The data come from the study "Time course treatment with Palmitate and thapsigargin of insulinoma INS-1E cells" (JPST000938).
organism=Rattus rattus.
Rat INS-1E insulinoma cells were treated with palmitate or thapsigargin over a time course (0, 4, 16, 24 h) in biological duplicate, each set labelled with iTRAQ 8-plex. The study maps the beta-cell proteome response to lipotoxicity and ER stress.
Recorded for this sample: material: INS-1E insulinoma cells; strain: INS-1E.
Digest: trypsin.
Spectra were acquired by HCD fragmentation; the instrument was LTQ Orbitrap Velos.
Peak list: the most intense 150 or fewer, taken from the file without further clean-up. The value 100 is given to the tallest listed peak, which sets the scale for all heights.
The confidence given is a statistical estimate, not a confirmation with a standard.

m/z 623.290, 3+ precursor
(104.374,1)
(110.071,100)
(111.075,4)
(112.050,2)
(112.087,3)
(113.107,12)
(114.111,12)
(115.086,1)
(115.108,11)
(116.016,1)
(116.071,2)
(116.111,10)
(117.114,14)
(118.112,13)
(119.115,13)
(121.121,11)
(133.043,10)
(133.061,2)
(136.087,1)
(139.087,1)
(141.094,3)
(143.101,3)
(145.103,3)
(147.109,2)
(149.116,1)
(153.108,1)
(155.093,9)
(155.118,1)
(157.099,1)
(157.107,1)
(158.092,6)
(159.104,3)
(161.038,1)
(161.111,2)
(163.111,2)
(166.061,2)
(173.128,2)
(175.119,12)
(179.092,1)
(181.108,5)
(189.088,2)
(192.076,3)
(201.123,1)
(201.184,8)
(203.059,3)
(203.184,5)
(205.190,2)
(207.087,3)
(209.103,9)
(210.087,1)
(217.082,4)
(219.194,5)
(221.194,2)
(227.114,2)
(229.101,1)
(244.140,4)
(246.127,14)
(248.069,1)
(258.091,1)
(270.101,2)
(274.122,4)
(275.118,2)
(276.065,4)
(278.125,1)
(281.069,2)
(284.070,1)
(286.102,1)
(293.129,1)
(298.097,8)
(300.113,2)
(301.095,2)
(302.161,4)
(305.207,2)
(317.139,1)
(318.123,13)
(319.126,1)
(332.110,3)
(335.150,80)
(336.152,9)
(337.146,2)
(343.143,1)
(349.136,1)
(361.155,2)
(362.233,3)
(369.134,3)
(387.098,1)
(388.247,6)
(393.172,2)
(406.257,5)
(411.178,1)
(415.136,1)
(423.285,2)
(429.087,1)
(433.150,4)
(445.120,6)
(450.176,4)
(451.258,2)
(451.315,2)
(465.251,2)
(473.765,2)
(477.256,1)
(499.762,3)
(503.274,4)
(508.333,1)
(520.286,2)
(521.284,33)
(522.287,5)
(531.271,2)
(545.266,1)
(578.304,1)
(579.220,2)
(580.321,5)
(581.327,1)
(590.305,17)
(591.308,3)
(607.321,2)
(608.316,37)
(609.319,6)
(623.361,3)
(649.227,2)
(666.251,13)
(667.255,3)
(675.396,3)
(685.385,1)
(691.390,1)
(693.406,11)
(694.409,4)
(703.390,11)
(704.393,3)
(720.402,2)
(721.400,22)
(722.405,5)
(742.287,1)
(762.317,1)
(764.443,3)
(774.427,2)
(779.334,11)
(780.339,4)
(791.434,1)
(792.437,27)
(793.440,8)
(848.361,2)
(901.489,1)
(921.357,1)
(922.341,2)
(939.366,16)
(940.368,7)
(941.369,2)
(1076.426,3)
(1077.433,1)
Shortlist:
* (+304.21)-TDSLAHC(+57.02)ISEDC(+57.02)R (prob. 0.99)
Molecular formula: C67[13C]7H122N23[15N]O28S2 | Observed mass: 1866.848 Da | Residues whose order the peaks leave open: none
What each peak is:
H immonium	110.071
H immonium 13C	111.075
R-NH3 immonium	112.087
tag reporter	113.107
tag reporter	114.111
tag reporter	115.108
tag reporter	116.111
tag reporter	117.114
tag reporter	118.112
tag reporter	119.115
tag reporter	121.121
C(cam) immonium	133.043
y1-H2O	157.107
y1-NH3	158.092
internal SL-CO	173.128
y1	175.119
internal AH-CO	181.108
internal SL	201.123
internal AH	209.103
y3-NH3++	217.082
internal C(+57.02)I-CO	246.127
internal DC(+57.02)-CO	248.069
internal HC(+57.02)-CO	270.101
internal C(+57.02)I	274.122
internal DC(+57.02)	276.065
internal HC(+57.02)	298.097
intact tag	305.207
y2-H2O	317.139
y2-NH3	318.123
y2-NH3 13C	319.126
internal SED	332.110
y2	335.150
y2 13C	336.152
internal C(+57.02)IS-H2O	343.143
internal C(+57.02)IS	361.155
internal AHC(+57.02)	369.134
b1	406.257
internal HC(+57.02)I	411.178
y3-NH3	433.150
y3	450.176
b6++	465.251
b2-H2O	503.274
b2	521.284
b2 13C	522.287
b7++	545.266
y4	579.220
a3	580.321
a3 13C	581.327
b3-H2O	590.305
b3-H2O 13C	591.308
b3	608.316
b3 13C	609.319
y5-NH3	649.227
y5	666.251
y5 13C	667.255
a4	693.406
a4 13C	694.409
b4-H2O	703.390
b4-H2O 13C	704.393
b4	721.400
b4 13C	722.405
y6-NH3	762.317
a5	764.443
b5-H2O	774.427
y6	779.334
y6 13C	780.339
b5	792.437
b5 13C	793.440
y7-H2O	921.357
y7-NH3	922.341
y7	939.366
y7 13C	940.368
y7 13C2	941.369
y8	1076.426
y8 13C	1077.433